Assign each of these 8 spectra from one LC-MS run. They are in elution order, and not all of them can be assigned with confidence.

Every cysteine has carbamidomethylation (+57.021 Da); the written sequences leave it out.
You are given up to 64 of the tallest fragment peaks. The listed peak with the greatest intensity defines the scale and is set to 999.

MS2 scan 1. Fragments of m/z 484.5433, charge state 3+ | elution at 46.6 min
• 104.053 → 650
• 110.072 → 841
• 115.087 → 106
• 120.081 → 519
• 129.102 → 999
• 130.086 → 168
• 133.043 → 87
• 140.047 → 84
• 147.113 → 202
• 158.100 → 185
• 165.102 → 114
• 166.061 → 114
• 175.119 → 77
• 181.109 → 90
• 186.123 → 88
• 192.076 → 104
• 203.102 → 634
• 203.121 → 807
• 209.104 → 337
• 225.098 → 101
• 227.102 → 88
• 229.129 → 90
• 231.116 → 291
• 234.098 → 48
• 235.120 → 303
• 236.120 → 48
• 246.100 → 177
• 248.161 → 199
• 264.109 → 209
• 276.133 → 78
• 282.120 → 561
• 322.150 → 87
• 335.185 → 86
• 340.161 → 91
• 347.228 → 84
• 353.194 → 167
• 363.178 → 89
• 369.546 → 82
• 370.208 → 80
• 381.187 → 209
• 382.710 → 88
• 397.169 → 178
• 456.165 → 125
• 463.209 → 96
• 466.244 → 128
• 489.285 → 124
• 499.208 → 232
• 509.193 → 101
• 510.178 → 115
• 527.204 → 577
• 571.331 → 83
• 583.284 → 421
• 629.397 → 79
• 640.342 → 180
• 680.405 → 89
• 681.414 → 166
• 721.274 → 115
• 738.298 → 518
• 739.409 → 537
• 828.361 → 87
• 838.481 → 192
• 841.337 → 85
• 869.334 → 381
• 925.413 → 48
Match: CGTHAPGGMVGSHPS (prob. 99%)
What each peak is: 104.053 -> imm M, 110.072 -> imm H, 133.043 -> a1, 203.102 -> y2, 264.109 -> b5++, 282.120 -> internal GSH, 322.150 -> y3-H2O, 340.161 -> y3, 363.178 -> internal HAPG, 381.187 -> internal VGSH, 456.165 -> b4, 463.209 -> y10++, 499.208 -> a5, 509.193 -> b5-H2O, 527.204 -> b5, 583.284 -> y6, 738.298 -> b8, 828.361 -> y9, 869.334 -> b9, 925.413 -> y10

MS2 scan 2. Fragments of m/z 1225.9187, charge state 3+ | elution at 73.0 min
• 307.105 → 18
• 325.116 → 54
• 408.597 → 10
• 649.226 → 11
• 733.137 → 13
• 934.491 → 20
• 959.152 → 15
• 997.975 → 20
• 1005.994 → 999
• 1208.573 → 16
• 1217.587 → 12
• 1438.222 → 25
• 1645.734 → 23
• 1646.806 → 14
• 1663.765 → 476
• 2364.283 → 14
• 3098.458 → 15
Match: not identified

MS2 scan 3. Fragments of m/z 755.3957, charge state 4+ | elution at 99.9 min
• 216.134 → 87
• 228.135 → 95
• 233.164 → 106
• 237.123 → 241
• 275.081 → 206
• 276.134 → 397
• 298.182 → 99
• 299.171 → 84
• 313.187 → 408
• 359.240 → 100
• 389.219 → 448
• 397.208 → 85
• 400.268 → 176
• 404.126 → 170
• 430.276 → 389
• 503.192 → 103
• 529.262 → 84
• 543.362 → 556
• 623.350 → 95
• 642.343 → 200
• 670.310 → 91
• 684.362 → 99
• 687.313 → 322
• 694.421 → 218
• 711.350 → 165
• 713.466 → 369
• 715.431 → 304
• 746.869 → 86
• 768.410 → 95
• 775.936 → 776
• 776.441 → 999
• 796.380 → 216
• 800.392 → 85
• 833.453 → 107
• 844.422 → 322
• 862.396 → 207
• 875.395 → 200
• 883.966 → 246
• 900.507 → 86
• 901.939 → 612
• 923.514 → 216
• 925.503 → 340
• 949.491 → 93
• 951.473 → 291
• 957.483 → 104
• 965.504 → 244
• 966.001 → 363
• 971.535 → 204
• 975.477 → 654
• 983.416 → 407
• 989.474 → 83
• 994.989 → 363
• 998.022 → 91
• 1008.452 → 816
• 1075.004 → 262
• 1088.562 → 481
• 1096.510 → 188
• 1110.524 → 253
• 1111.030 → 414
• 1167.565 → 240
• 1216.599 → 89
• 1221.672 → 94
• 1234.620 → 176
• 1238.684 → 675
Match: MTTLKGDDIIYTDPSKPANDQGLLAALR selected as M+1 (prob. 90%)
What each peak is: 299.171 -> internal QGL, 313.187 -> internal PSK, 359.240 -> y3, 430.276 -> y4, 543.362 -> y5, 713.466 -> y7, 775.936 -> y15++, 776.441 -> y15++ M+1, 833.453 -> y16++, 862.396 -> b8, 883.966 -> y17++, 965.504 -> y18++, 966.001 -> y18++ M+1, 975.477 -> b9, 1088.562 -> b10, 1238.684 -> y12

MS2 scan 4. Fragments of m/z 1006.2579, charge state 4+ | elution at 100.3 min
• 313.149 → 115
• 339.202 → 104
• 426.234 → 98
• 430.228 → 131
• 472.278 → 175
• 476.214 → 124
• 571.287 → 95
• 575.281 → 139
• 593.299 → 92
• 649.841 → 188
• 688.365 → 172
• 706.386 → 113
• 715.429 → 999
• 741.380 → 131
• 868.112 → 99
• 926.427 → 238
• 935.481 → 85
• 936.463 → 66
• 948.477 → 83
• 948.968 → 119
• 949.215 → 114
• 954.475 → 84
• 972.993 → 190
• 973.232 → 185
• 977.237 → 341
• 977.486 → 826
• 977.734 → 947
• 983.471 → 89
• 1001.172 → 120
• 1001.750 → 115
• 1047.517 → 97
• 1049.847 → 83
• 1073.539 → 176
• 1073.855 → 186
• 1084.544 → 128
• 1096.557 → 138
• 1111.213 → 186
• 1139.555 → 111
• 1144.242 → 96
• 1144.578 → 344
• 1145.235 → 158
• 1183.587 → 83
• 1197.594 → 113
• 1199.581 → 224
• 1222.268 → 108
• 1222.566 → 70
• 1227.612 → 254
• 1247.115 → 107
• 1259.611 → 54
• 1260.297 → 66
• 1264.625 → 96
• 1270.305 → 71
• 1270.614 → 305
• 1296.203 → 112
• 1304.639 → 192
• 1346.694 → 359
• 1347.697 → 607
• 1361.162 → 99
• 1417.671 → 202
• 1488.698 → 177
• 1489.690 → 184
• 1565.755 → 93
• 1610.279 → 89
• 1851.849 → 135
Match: IPQSYVIATSTHIDVSDVKLPEHAFADESYFKGEPK selected as M+3 (prob. 99%)
What each peak is: 313.149 -> internal PQS, 339.202 -> b3, 426.234 -> b4, 430.228 -> y4, 476.214 -> internal PQSY, 571.287 -> b5-H2O, 575.281 -> internal PQSYV, 649.841 -> b12++, 688.365 -> b6, 706.386 -> b13++, 868.112 -> b24+++, 926.427 -> y16++, 977.237 -> y35++++, 977.486 -> y35++++ M+1, 977.734 -> y35++++ M+2, 1049.847 -> y28+++, 1073.539 -> y29+++, 1084.544 -> y9, 1096.557 -> y19++, 1111.213 -> y30+++, 1144.242 -> y31+++, 1144.578 -> b11-NH3, 1197.594 -> y21++, 1199.581 -> y10, 1227.612 -> y33+++, 1247.115 -> y22++, 1270.305 -> y34+++, 1270.614 -> y11, 1304.639 -> y23++, 1361.162 -> y24++, 1417.671 -> y12, 1488.698 -> y13, 1489.690 -> y13 M+1, 1565.755 -> y28-NH3++, 1851.849 -> y16

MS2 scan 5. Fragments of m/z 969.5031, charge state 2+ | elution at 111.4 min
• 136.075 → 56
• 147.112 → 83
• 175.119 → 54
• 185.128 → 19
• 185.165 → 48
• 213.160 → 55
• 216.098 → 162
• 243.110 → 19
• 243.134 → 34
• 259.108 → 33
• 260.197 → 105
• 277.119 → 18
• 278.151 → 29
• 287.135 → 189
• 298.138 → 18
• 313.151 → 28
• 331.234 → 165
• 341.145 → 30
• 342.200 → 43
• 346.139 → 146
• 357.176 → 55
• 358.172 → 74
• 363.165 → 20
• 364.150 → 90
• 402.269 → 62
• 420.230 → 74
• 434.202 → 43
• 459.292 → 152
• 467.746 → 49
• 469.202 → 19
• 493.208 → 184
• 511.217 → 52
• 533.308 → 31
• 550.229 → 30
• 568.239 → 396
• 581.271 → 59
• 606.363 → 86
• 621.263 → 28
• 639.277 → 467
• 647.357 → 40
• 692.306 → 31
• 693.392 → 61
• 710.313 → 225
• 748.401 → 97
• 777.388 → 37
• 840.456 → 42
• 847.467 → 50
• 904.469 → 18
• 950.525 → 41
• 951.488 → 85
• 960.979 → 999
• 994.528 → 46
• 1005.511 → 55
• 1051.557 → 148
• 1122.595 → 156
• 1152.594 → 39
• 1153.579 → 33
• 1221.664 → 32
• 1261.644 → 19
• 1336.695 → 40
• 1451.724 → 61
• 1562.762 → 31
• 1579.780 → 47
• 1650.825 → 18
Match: VLELDSQFTAELTNAGTK selected as M+1 (prob. 60%)
What each peak is: 147.112 -> y1, 185.165 -> a2, 213.160 -> b2, 342.200 -> b3, 904.469 -> y9, 1005.511 -> y10, 1152.594 -> y11

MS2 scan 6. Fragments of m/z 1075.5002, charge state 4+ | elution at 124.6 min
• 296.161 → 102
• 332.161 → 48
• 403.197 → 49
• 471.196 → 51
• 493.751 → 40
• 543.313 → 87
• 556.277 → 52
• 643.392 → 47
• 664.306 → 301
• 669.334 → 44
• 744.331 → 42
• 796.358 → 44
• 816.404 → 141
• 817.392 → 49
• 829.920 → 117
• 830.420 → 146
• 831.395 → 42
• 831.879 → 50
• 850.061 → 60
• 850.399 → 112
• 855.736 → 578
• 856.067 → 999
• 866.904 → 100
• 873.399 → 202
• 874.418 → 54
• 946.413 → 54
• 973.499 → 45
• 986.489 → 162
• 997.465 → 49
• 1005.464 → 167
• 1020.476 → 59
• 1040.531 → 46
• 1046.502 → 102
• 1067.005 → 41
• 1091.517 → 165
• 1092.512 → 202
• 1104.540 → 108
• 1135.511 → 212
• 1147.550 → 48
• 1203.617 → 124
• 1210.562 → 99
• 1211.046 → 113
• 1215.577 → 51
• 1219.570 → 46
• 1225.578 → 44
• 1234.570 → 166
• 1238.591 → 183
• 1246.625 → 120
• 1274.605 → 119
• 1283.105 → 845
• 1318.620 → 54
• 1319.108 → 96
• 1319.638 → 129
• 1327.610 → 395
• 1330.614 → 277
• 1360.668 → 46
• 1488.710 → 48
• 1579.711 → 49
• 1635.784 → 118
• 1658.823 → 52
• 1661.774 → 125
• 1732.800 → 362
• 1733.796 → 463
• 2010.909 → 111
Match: GNDEVFVVHAFDPYAAPPTPYPYGFAFPEDWEQHMKK selected as M+2 (prob. 90%)
What each peak is: 296.161 -> internal PPT, 332.161 -> internal PYA, 403.197 -> internal PYAA, 471.196 -> internal HAFD, 493.751 -> y7++, 543.313 -> y4, 556.277 -> internal PPTPY, 664.306 -> y10++, 744.331 -> b7-NH3, 831.395 -> b15++, 855.736 -> y21+++, 856.067 -> y21+++ M+1, 866.904 -> b16++, 986.489 -> y7, 997.465 -> b9, 1005.464 -> y16++, 1135.511 -> y18++, 1215.577 -> b11, 1225.578 -> y20-H2O++, 1234.570 -> y20++, 1274.605 -> b23++, 1283.105 -> y21++, 1318.620 -> y22++, 1327.610 -> y10, 1330.614 -> b12, 1661.774 -> b15, 1732.800 -> b16, 1733.796 -> b16 M+1, 2010.909 -> b19-NH3

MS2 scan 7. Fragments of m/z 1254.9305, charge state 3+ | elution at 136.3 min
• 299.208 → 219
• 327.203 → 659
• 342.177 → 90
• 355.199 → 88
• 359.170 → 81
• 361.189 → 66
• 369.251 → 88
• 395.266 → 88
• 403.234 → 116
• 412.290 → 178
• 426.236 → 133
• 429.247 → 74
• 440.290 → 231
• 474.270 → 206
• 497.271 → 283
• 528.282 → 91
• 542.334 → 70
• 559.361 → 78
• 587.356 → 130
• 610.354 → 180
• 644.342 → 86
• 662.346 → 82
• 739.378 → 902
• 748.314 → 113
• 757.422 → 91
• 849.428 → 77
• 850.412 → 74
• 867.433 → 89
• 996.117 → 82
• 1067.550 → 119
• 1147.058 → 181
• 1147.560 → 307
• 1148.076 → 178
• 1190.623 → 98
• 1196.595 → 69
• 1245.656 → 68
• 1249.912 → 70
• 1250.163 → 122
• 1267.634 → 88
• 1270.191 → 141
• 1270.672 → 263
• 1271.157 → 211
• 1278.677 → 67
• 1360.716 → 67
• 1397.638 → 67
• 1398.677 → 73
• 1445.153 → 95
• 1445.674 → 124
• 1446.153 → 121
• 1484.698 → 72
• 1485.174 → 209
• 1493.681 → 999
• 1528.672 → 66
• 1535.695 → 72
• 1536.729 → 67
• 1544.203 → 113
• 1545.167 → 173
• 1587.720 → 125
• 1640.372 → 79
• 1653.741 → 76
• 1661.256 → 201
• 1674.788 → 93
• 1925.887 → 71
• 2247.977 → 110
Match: LAAAIFSTPPSSTYDEALNHFEMAESLQPNFFSK selected as M+2 (prob. 90%)
What each peak is: 299.208 -> a4, 327.203 -> b4, 359.170 -> internal PNF, 361.189 -> y6-H2O++, 403.234 -> internal AAIF, 412.290 -> a5, 426.236 -> internal SLQP, 440.290 -> b5, 528.282 -> y4, 559.361 -> a6, 587.356 -> b6, 739.378 -> y6, 757.422 -> b8-H2O, 849.428 -> y7-H2O, 850.412 -> y7-NH3, 867.433 -> y7, 1067.550 -> y9, 1196.595 -> y10, 1267.634 -> y11, 1398.677 -> y12, 1445.153 -> y25++, 1485.174 -> y26-NH3++, 1493.681 -> y26++, 1535.695 -> y27-NH3++, 1544.203 -> y27++, 1587.720 -> y28++, 1661.256 -> y29++, 1674.788 -> y14, 1925.887 -> y16

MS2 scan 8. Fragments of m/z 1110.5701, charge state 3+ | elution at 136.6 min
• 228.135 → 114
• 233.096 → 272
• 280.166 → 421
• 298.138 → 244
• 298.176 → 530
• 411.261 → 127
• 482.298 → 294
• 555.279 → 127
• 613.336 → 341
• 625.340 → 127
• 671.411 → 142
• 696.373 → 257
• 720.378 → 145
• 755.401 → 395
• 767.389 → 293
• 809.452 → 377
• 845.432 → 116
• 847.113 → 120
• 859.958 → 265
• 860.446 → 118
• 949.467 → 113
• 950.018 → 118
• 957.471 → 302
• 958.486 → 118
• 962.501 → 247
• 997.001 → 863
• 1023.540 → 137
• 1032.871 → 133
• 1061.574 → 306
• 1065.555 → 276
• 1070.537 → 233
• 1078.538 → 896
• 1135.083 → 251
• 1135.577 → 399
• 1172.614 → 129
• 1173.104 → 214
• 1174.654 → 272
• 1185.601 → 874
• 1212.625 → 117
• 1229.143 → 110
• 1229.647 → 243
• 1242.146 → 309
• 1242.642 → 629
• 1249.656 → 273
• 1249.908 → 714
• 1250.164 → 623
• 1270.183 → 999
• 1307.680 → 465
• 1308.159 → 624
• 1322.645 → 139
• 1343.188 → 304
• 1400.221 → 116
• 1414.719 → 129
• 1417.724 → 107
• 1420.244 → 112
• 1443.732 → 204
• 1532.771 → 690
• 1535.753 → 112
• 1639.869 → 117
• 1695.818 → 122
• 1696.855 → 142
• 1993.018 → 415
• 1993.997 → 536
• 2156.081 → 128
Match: TMPLSLAMLTIYPSLYPLHDISDEGALHTK selected as M+2 (prob. 99%)
What each peak is: 233.096 -> b2, 280.166 -> internal PLS-H2O, 298.176 -> internal PLS, 411.261 -> internal PLSL, 482.298 -> internal PLSLA, 613.336 -> internal PLSLAM, 625.340 -> b6-H2O, 696.373 -> b7-H2O, 755.401 -> y7, 845.432 -> b8, 957.471 -> y9, 997.001 -> y18++, 1070.537 -> y10, 1078.538 -> y19++, 1135.083 -> y20++, 1135.577 -> y20++ M+1, 1185.601 -> y21++, 1229.647 -> b22++, 1242.146 -> y22++, 1242.642 -> y22++ M+1, 1307.680 -> y23++, 1322.645 -> y12, 1343.188 -> y24++, 1417.724 -> y13-H2O, 1532.771 -> y14, 1695.818 -> y15, 1993.018 -> y18, 2156.081 -> y19

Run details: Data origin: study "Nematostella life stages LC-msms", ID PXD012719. The sample was obtained from Nematostella vectensis. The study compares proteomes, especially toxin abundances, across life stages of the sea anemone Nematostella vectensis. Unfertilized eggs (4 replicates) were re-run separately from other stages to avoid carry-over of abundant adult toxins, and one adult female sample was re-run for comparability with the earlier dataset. The protease here was trypsin. MS/MS on Q Exactive, fragmentation by HCD.